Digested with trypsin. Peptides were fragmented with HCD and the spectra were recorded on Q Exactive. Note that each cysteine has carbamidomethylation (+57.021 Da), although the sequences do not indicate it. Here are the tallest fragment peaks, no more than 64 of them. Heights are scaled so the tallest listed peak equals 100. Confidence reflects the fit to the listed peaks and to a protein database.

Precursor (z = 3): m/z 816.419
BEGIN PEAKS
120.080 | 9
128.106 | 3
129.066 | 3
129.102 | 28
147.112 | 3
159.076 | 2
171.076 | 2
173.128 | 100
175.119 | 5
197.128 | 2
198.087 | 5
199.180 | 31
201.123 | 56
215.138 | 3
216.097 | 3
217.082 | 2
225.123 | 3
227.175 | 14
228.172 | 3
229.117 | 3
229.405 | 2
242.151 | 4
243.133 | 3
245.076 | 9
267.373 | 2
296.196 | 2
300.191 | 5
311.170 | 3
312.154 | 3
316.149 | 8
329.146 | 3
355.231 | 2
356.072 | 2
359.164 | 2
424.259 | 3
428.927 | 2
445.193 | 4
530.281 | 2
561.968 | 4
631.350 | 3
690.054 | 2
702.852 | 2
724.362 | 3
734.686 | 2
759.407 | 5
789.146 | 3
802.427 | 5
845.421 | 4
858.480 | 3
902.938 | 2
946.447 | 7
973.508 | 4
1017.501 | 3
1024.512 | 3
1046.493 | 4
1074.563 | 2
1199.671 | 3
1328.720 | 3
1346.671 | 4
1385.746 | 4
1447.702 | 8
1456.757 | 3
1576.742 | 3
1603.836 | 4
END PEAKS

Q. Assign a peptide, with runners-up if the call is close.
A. SIVTDDNVFAGEILDVQEAQKR
Estimated probability: 99%

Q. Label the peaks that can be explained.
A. 120.080 = F immonium; 129.066 = AG internal; 173.128 = a(2); 175.119 = y(1); 199.180 = IL-CO internal; 201.123 = b(2); 215.138 = EI-CO internal; 217.082 = TD internal; 225.123 = EI-H2O internal; 227.175 = IL internal; 229.117 = LD internal; 243.133 = EI internal; 300.191 = b(3); 316.149 = VTD internal; 329.146 = DNV internal; 631.350 = y(5); 759.407 = y(6); 802.427 = y(14) 2+; 858.480 = y(7); 973.508 = y(8); 1199.671 = y(10); 1328.720 = y(11); 1385.746 = y(12); 1456.757 = y(13); 1603.836 = y(14)

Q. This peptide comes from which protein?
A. Uncharacterized protein (TRIADDRAFT_56385, B3RXZ6, Trichoplax adhaerens), residues 11 to 32.

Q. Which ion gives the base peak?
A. It is a(2) at m/z 173.128: the first 2 residues (SI), charge 1+, minus CO.

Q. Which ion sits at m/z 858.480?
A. m/z 858.480 is due to y(7), that is, the last 7 residues (VQEAQKR), charge 1+.